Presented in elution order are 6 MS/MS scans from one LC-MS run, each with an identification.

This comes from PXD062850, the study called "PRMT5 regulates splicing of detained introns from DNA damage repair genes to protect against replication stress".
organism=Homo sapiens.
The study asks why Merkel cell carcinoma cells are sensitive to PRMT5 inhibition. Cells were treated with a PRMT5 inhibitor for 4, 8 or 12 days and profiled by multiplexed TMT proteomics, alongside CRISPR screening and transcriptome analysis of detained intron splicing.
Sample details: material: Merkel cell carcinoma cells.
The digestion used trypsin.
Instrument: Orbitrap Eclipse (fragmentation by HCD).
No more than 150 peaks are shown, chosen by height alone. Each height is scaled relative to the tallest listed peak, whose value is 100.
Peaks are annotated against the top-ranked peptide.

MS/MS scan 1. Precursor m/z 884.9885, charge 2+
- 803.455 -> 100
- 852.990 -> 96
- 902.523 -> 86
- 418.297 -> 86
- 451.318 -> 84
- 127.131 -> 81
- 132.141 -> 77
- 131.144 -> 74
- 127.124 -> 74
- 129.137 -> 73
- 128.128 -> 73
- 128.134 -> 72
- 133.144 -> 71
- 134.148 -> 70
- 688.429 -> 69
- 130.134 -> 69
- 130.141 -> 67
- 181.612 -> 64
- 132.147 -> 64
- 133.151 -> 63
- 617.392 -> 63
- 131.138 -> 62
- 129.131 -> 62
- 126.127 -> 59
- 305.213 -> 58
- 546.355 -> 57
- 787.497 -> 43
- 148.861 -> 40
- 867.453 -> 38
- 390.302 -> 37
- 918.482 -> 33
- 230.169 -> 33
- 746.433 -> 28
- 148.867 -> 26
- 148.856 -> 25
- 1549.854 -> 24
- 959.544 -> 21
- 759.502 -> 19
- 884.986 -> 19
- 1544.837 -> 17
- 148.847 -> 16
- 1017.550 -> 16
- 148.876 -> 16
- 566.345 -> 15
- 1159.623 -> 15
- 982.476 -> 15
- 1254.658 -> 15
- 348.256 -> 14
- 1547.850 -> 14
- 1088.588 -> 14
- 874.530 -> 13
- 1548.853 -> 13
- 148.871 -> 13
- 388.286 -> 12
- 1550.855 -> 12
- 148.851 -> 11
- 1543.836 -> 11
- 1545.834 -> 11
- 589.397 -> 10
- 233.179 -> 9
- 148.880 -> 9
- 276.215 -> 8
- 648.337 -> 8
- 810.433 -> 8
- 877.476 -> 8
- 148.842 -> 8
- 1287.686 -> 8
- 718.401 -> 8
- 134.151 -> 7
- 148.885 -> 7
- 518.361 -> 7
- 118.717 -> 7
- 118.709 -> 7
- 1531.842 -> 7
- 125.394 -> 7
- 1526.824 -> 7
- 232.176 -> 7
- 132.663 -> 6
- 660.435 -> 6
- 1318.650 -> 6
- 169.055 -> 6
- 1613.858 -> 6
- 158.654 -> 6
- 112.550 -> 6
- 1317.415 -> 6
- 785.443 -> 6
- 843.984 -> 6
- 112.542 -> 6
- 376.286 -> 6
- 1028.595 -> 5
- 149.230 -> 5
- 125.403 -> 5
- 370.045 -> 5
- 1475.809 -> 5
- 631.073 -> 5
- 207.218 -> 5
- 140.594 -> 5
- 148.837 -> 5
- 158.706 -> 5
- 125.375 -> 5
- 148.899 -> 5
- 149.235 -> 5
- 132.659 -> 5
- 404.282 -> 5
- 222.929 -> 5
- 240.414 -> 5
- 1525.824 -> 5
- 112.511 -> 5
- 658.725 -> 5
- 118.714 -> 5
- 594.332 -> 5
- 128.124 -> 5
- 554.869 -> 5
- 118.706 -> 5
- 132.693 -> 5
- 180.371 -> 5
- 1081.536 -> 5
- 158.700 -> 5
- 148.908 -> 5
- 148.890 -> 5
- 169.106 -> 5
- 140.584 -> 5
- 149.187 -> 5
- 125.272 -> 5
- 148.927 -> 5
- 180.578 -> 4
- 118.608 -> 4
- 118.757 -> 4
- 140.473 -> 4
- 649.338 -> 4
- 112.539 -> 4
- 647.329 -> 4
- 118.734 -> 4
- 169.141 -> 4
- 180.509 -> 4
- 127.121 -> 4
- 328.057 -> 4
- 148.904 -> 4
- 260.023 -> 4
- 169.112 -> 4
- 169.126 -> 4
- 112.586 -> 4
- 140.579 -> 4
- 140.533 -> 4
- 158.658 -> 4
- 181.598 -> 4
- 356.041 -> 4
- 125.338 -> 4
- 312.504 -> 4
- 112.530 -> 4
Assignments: y1 +K[TMTpro] 451.32 | y2 +D 566.35 | y4 +PM[Oxidation] 810.43 | y5 +G 867.45 | y6 +D 982.48 | b1 +[TMTpro]-L 418.30 | b2 +Q 546.36 | b3 +A 617.39 | b4 +A 688.43 | b5 +V 787.50 | b6 +D 902.52 | b7 +G 959.54 | b10 +PM[Oxidation]D 1318.65 | y4-CH4SO 746.43 | y5-CH4SO 803.46 | y6-CH4SO 918.48 | y7-CH4SO 1017.55 | y8-CH4SO 1088.59 | y9-CH4SO 1159.62 | y10-CH4SO 1287.69 | b10-CH4SO 1254.66 | a1 390.30 | a2 518.36 | a3 589.40 | a4 660.44 | a5 759.50 | a6 874.53 | prec-CH4SO++ 852.99 | prec++ 884.99 | cleaved tag 305.21 | tag reporter 126.13 | tag reporter 127.12 | tag reporter 127.12 | tag reporter 127.13 | tag reporter 128.12 | tag reporter 128.13 | tag reporter 128.13 | tag reporter 129.13 | tag reporter 129.14 | tag reporter 130.13 | tag reporter 130.14 | tag reporter 131.14 | tag reporter 131.14 | tag reporter 132.14 | tag reporter 132.15 | tag reporter 133.14 | tag reporter 133.15 | tag reporter 134.15 | tag reporter 134.15
Proposed sequence: [TMTpro]-LQAAVDGPM[Oxidation]DK[TMTpro]
Chance of being right: 0.99
Close rivals: none

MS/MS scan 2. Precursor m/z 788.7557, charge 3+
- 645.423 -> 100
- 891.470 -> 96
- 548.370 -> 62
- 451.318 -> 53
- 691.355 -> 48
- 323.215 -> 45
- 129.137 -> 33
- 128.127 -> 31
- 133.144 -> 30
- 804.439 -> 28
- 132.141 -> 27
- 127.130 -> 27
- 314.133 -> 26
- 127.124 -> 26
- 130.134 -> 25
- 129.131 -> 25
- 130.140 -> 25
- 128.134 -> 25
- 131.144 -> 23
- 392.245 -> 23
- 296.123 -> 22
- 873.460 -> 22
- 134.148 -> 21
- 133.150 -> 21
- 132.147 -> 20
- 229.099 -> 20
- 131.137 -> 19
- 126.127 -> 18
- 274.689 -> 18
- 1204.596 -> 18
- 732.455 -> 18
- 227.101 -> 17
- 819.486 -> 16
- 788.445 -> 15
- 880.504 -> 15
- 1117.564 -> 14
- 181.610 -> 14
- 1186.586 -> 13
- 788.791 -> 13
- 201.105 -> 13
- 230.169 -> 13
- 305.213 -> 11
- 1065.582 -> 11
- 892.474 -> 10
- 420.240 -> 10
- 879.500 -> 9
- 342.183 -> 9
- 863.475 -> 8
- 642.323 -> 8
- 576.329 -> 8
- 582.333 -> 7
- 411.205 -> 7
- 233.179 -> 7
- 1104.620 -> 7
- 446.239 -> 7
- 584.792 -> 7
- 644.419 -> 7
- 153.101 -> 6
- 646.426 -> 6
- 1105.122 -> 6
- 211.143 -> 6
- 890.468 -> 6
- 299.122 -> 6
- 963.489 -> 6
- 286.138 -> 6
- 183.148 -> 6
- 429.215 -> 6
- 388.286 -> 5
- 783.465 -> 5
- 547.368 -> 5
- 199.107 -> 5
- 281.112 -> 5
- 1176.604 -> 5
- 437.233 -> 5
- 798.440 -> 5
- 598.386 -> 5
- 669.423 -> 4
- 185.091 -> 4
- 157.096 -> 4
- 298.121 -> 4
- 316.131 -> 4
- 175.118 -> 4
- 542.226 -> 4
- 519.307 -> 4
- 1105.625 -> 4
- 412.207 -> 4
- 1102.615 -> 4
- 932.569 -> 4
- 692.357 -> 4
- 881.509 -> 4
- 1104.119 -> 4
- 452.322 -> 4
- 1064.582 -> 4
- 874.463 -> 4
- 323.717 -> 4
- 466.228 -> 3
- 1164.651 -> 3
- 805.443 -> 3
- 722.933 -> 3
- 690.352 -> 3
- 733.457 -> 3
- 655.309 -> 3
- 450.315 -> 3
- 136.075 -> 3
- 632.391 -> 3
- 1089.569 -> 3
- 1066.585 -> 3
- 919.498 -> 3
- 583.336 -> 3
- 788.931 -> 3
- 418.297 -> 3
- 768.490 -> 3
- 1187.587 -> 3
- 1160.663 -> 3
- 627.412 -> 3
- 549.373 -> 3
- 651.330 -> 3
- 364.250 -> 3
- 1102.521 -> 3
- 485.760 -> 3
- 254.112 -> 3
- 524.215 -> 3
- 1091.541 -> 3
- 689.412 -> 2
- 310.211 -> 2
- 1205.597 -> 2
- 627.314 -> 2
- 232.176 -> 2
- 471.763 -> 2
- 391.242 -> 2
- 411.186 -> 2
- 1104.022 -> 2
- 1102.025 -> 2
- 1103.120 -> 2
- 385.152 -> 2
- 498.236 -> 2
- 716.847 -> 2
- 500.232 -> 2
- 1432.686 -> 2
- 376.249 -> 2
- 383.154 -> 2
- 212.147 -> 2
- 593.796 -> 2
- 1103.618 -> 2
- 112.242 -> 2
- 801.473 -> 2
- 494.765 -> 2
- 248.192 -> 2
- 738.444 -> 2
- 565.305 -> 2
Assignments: y1 +K[TMTpro] 451.32 | y2 +P 548.37 | y2++ 274.69 | y3 +P 645.42 | y3++ 323.22 | y4 +S 732.46 | y5 +S 819.49 | y6 +L 932.57 | y8 +PM 1160.66 | b1 +[TMTpro]-S 392.25 | b3 +PS 576.33 | b4 +D 691.36 | b5 +L 804.44 | b6 +S 891.47 | b8 +PE 1117.56 | b9 +S 1204.60 | b11 +PM 1432.69 | y3-H2O 627.41 | y5-H2O 801.47 | b6-H2O 873.46 | b9-H2O 1186.59 | a1 364.25 | a6 863.48 | a8 1089.57 | a9 1176.60 | internal-PS-CO 157.10 | internal-PS 185.09 | internal-PE-CO 199.11 | internal-PM-CO 201.11 | internal-PE 227.10 | internal-PM 229.10 | internal-SPE-H2O 296.12 | internal-SPM-H2O 298.12 | internal-SPE 314.13 | internal-SPM 316.13 | internal-PML 342.18 | internal-PESP 411.19 | internal-SPML 429.22 | internal-PSDLS 500.23 | internal-PESPM 542.23 | internal-PESPML 655.31 | cleaved tag 305.21 | tag reporter 126.13 | tag reporter 127.12 | tag reporter 127.13 | tag reporter 128.13 | tag reporter 128.13 | tag reporter 129.13 | tag reporter 129.14 | tag reporter 130.13 | tag reporter 130.14 | tag reporter 131.14 | tag reporter 131.14 | tag reporter 132.14 | tag reporter 132.15 | tag reporter 133.14 | tag reporter 133.15 | tag reporter 134.15 | y3++ M+1 323.72 | y1 M+1 452.32 | y2 M+1 549.37 | y3 M+1 646.43 | b4 M+1 692.36 | y4 M+1 733.46 | b5 M+1 805.44 | b6-H2O M+1 874.46 | b6 M+1 892.47 | b9-H2O M+1 1187.59 | b9 M+1 1205.60
Proposed sequence: [TMTpro]-SPSDLSPESPMLSSPPK[TMTpro]
Chance of being right: 0.99
Close rivals: none

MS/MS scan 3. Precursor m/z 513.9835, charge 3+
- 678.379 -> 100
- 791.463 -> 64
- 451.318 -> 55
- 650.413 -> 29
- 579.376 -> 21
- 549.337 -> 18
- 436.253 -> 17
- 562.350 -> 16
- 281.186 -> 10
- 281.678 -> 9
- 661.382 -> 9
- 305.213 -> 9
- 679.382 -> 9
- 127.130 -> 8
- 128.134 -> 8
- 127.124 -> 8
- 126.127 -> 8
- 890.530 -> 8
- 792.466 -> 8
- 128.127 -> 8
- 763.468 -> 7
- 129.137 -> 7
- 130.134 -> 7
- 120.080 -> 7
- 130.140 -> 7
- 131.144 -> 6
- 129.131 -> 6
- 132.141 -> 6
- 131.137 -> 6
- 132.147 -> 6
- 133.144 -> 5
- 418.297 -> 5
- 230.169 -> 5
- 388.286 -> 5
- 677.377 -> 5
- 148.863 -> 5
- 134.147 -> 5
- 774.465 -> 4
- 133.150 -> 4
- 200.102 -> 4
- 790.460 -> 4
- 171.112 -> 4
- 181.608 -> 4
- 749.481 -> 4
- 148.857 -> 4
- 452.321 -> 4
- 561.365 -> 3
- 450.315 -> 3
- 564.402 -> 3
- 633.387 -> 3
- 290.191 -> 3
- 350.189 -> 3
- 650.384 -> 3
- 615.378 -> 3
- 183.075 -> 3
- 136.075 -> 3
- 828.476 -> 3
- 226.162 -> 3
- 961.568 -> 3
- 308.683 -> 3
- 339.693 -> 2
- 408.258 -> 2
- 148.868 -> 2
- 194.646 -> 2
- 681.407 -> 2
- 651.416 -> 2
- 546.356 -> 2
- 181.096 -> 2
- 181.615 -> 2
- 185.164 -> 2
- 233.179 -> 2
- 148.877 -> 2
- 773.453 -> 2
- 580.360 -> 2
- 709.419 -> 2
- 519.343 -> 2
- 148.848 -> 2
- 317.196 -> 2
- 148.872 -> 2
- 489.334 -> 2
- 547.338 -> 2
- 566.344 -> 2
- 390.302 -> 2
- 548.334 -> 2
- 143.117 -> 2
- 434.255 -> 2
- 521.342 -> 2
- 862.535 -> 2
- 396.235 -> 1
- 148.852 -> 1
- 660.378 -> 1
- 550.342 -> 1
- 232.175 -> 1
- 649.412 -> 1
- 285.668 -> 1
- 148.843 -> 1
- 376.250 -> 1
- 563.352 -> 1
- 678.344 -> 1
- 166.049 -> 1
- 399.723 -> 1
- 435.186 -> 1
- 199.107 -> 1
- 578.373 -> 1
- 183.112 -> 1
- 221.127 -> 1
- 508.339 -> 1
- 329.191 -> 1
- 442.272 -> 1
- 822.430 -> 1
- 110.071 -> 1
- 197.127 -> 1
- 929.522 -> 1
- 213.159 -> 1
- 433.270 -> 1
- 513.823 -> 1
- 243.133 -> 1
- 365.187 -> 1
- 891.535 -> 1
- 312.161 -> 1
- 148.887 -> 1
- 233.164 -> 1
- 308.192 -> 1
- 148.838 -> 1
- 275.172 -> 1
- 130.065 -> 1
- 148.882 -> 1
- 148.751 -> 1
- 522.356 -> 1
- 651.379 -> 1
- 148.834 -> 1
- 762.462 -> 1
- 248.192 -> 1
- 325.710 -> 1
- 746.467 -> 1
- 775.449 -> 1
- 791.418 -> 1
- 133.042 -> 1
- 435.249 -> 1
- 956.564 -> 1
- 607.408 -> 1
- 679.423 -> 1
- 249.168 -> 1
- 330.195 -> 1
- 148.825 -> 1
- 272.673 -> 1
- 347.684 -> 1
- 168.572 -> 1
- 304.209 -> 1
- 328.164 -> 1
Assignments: y1 +K[TMTpro] 451.32 | y1++ 226.16 | y2 +Q 579.38 | y2++ 290.19 | y3 +A 650.41 | y3++ 325.71 | y4 +V 749.48 | b1 +[TMTpro]-M 436.25 | b2 +L 549.34 | b3 +E 678.38 | b4 +L 791.46 | b5 +V 890.53 | b6 +A 961.57 | y2-H2O 561.37 | y2-NH3 562.35 | y2-NH3++ 281.68 | y3-NH3 633.39 | y3-NH3++ 317.20 | b4-H2O 773.45 | a1 408.26 | a2 521.34 | a3 650.38 | a4 763.47 | a5 862.54 | internal-VA-CO 143.12 | internal-VA 171.11 | internal-LV-CO 185.16 | internal-AQ 200.10 | internal-LV 213.16 | internal-LE 243.13 | cleaved tag 305.21 | tag reporter 126.13 | tag reporter 127.12 | tag reporter 127.13 | tag reporter 128.13 | tag reporter 128.13 | tag reporter 129.13 | tag reporter 129.14 | tag reporter 130.13 | tag reporter 130.14 | tag reporter 131.14 | tag reporter 131.14 | tag reporter 132.14 | tag reporter 132.15 | tag reporter 133.14 | tag reporter 133.15 | tag reporter 134.15 | y1 M+1 452.32 | b2 M+1 550.34 | y2-NH3 M+1 563.35 | y3 M+1 651.42 | b3 M+1 679.38 | b4 M+1 792.47 | b5 M+1 891.54
Proposed sequence: [TMTpro]-MLELVAQK[TMTpro]
Chance of being right: 0.99
Close rivals: none

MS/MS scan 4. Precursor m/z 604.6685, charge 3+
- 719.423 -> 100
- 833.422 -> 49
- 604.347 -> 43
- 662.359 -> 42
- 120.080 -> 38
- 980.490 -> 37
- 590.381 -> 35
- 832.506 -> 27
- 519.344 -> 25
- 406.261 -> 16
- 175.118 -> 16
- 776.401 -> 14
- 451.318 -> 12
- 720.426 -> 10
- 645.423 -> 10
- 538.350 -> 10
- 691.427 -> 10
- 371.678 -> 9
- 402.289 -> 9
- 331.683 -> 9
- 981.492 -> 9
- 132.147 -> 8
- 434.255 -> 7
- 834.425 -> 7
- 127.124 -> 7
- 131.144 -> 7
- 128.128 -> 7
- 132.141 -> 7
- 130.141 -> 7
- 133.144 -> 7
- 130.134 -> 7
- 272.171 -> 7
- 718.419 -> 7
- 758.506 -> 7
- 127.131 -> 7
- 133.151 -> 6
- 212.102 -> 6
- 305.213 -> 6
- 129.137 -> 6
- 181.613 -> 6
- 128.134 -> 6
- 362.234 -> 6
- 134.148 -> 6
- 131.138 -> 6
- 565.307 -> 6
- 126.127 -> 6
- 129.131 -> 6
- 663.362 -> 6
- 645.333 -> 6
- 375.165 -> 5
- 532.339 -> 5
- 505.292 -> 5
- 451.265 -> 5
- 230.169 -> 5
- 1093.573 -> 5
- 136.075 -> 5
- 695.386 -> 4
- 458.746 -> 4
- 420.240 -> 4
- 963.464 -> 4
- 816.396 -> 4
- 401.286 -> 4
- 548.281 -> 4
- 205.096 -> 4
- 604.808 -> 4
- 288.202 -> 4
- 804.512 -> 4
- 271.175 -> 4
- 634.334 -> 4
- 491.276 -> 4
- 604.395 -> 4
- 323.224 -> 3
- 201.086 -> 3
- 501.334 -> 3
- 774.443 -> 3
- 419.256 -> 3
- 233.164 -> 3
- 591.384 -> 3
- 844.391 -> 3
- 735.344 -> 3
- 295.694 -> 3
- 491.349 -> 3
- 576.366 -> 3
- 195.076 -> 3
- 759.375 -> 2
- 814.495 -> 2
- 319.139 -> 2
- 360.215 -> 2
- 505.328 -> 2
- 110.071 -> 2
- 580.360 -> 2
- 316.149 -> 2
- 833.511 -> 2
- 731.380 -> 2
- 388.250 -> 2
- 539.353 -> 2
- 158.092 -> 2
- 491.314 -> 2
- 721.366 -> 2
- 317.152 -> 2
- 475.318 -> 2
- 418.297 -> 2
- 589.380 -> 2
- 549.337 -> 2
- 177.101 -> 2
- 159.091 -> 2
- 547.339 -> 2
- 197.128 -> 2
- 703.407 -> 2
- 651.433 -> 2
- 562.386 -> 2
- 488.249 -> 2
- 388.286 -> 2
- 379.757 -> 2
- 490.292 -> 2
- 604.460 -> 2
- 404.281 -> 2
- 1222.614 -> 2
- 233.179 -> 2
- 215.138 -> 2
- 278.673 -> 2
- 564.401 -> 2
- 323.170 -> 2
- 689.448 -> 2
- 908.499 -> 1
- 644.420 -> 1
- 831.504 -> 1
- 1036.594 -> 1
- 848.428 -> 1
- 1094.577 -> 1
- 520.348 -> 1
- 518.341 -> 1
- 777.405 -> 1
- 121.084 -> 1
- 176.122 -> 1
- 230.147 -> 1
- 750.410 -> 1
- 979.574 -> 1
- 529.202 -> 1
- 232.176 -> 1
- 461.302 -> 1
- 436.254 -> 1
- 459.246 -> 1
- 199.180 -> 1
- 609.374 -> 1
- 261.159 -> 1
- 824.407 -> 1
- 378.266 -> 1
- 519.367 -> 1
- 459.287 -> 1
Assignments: y1 +R 175.12 | y2 +L 288.20 | y3 +Y 451.27 | y4 +N 565.31 | y5 +P 662.36 | y5++ 331.68 | y6 +N 776.40 | y7 +G 833.42 | y8 +F 980.49 | y9 +I 1093.57 | y10 +E 1222.61 | b1 +[TMTpro]-T 406.26 | b2 +I 519.34 | b3 +A 590.38 | b4 +E 719.42 | b5 +I 832.51 | b6 +F 979.57 | b7 +G 1036.59 | y1-NH3 158.09 | y2-NH3 271.18 | y4-NH3 548.28 | y5-NH3 645.33 | y5-NH3++ 323.17 | y6-NH3 759.38 | y7-NH3 816.40 | y8-NH3 963.46 | b2-H2O 501.33 | b5-H2O 814.50 | a1 378.27 | a2 491.35 | a3 562.39 | a4 691.43 | a5 804.51 | internal-FG-CO 177.10 | internal-AE 201.09 | internal-FG 205.10 | internal-NP 212.10 | internal-IF-CO 233.16 | internal-IF 261.16 | internal-FGN 319.14 | internal-PNY 375.17 | internal-PNYL 488.25 | immonium F 120.08 | immonium Y 136.08 | cleaved tag 305.21 | tag reporter 126.13 | tag reporter 127.12 | tag reporter 127.13 | tag reporter 128.13 | tag reporter 128.13 | tag reporter 129.13 | tag reporter 129.14 | tag reporter 130.13 | tag reporter 130.14 | tag reporter 131.14 | tag reporter 131.14 | tag reporter 132.14 | tag reporter 132.15 | tag reporter 133.14 | tag reporter 133.15 | tag reporter 134.15 | immonium F M+1 121.08 | y1 M+1 176.12 | b2 M+1 520.35 | b3 M+1 591.38 | y5 M+1 663.36 | b4 M+1 720.43 | y6 M+1 777.41 | b5 M+1 833.51 | y7 M+1 834.43 | y8 M+1 981.49 | y9 M+1 1094.58
Proposed sequence: [TMTpro]-TIAEIFGNPNYLR
Chance of being right: 0.99
Close rivals: none

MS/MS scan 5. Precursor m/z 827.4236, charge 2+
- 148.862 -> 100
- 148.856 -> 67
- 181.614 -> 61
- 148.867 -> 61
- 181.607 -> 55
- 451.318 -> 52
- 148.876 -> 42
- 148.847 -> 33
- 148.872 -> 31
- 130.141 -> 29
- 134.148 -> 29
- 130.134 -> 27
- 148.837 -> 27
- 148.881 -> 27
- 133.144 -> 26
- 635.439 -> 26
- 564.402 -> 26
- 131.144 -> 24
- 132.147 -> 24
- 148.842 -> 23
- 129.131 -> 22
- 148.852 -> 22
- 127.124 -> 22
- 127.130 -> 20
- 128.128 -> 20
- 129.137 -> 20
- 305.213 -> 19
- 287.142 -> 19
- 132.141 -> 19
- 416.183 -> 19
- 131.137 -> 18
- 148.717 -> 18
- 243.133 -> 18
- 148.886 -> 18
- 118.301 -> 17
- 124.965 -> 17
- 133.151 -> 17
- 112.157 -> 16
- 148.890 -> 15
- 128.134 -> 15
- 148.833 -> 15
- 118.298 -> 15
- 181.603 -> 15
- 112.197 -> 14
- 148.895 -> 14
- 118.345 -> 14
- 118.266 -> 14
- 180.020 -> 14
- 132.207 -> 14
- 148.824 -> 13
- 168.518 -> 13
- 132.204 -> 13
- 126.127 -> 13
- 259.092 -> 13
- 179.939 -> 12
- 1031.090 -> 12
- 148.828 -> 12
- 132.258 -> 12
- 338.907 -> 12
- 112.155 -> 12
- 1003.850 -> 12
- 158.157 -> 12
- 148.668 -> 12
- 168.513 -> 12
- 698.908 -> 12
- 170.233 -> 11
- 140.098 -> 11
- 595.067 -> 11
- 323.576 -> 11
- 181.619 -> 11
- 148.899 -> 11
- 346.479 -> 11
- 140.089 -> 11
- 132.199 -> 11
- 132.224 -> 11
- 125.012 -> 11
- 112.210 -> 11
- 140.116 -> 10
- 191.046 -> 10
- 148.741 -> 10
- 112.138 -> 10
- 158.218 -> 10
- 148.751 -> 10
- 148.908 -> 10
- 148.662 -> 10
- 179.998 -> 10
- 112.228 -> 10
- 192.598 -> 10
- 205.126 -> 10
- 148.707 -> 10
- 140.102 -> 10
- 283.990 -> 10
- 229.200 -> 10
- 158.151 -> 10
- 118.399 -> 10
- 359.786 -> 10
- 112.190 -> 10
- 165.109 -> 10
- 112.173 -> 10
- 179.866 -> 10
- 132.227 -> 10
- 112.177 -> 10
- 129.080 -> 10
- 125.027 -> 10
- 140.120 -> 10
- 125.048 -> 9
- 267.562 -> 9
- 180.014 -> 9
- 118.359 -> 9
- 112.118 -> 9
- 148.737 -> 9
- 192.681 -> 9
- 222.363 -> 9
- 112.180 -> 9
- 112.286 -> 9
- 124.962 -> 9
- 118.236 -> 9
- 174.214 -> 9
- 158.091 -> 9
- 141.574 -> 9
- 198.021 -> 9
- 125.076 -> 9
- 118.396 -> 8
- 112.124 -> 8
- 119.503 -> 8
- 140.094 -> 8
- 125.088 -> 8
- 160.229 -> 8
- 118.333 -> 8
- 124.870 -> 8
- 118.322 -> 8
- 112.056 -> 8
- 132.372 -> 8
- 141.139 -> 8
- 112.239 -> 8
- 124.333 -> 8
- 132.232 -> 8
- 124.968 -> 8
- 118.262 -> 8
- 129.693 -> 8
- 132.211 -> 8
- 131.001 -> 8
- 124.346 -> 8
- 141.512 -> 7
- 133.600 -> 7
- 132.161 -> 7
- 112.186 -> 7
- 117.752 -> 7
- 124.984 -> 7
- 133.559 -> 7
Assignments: y1 +K[TMTpro] 451.32 | y2 +I 564.40 | y3 +A 635.44 | b2 +[Acetyl]-ML 287.14 | b3 +E 416.18 | cleaved tag 305.21 | tag reporter 126.13 | tag reporter 127.12 | tag reporter 127.13 | tag reporter 128.13 | tag reporter 128.13 | tag reporter 129.13 | tag reporter 129.14 | tag reporter 130.13 | tag reporter 130.14 | tag reporter 131.14 | tag reporter 131.14 | tag reporter 132.14 | tag reporter 132.15 | tag reporter 133.14 | tag reporter 133.15 | tag reporter 134.15
Proposed sequence: [Acetyl]-MLEEDMEVAIK[TMTpro]
Chance of being right: 0.90
Close rivals: none

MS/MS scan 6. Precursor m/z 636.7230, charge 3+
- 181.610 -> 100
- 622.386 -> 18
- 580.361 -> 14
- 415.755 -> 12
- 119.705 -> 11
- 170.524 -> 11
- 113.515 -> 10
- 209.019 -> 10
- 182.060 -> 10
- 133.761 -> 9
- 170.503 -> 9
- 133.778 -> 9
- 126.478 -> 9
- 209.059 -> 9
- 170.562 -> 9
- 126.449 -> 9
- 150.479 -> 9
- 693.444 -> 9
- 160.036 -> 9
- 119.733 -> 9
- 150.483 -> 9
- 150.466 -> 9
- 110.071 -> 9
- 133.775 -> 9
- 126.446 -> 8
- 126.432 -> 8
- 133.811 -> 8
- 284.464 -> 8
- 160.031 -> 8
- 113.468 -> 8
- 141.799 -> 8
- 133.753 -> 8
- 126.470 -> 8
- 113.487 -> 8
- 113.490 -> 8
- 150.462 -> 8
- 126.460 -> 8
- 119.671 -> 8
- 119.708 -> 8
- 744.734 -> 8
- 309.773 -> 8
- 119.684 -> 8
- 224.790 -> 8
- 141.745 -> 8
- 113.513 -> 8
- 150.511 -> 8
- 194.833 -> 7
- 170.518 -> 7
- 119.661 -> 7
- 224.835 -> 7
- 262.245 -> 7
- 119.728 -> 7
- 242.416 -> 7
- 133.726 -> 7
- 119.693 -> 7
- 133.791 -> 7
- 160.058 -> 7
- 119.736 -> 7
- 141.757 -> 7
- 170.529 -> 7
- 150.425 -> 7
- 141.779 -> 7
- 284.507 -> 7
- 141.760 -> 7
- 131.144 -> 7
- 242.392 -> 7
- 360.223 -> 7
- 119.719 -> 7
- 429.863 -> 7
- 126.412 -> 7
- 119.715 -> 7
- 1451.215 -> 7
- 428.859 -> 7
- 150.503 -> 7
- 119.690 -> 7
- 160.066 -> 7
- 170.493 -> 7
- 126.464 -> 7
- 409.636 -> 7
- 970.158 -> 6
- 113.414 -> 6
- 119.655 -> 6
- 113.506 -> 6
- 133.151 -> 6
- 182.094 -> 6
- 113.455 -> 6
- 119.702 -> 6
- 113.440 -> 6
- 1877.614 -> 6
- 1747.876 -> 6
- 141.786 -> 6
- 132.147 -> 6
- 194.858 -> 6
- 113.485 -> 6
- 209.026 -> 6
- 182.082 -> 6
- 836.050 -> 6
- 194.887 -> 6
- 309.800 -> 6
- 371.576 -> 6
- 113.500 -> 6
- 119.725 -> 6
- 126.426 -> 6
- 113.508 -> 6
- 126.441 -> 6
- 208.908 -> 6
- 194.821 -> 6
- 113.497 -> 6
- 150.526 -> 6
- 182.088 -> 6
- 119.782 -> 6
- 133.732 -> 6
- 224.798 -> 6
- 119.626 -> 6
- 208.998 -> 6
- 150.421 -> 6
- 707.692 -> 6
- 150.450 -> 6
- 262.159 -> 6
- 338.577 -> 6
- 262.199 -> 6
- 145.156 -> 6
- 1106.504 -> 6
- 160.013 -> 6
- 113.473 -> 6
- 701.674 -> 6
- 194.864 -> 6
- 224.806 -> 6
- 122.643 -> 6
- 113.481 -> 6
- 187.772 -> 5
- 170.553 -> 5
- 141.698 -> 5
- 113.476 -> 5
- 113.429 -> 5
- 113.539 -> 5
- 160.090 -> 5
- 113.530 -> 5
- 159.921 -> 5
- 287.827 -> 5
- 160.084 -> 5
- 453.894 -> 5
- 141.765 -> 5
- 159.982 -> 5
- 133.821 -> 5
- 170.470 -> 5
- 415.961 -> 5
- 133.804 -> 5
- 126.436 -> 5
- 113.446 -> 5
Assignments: y2 +EK[TMTpro] 580.36 | y3 +L 693.44 | y4++ +H 415.76 | b3 +[TMTpro]-FGL 622.39 | immonium H 110.07 | tag reporter 131.14 | tag reporter 132.15 | tag reporter 133.15
Proposed sequence: [TMTpro]-FGLPFVLHLEK[TMTpro]
Chance of being right: 0.90
Close rivals: none